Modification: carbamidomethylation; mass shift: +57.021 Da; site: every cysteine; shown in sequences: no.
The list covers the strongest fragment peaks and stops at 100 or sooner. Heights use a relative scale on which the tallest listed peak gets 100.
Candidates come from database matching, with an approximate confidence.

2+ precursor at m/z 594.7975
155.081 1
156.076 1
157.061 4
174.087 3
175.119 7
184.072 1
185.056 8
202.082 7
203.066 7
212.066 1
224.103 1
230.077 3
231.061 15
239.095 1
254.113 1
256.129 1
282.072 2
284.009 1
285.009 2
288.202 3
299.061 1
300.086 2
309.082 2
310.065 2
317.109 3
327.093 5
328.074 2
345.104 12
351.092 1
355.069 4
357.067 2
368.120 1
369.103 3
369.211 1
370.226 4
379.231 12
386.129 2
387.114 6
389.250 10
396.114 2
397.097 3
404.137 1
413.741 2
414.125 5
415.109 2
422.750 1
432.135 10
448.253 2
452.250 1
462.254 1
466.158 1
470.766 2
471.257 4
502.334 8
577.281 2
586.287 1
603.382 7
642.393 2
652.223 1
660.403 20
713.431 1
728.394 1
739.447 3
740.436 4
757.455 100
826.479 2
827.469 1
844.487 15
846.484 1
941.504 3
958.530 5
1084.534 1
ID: DDNSPGTLTLR, confident, 99%
Elemental formula: C48H81N15O20
Matched intensity: 81%
Backbone bonds with an ion: 9 of 10
Protein: Cell division cycle-associated protein 3 (CDCA3, Q99618)
Order not fixed by the main ion series: none
Assignments: 175.119 (y1), 288.202 (y2), 389.250 (y3), 502.334 (y4), 603.382 (y5), 660.403 (y6), 757.455 (y7), 379.231 (y7(2+)), 844.487 (y8), 422.750 (y8(2+)), 958.530 (y9), 231.061 (b2), 345.104 (b3), 432.135 (b4), 642.393 (y6-H2O), 739.447 (y7-H2O), 740.436 (y7-NH3), 370.226 (y7-H2O(2+)), 826.479 (y8-H2O), 413.741 (y8-H2O(2+)), 941.504 (y9-NH3), 470.766 (y9-H2O(2+)), 471.257 (y9-NH3(2+)), 327.093 (b3-H2O), 328.074 (b3-NH3), 414.125 (b4-H2O), 415.109 (b4-NH3), 203.066 (a2), 317.109 (a3), 586.287 (parent-NH3(2+)), 155.081 (internal PG), 174.087 (internal NS-CO), 184.072 (internal NS-H2O), 202.082 (internal NS), 230.077 (internal DN), 256.129 (internal PGT), 369.211 (internal PGTL)

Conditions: Species: Homo sapiens. The data were collected using HCD fragmentation.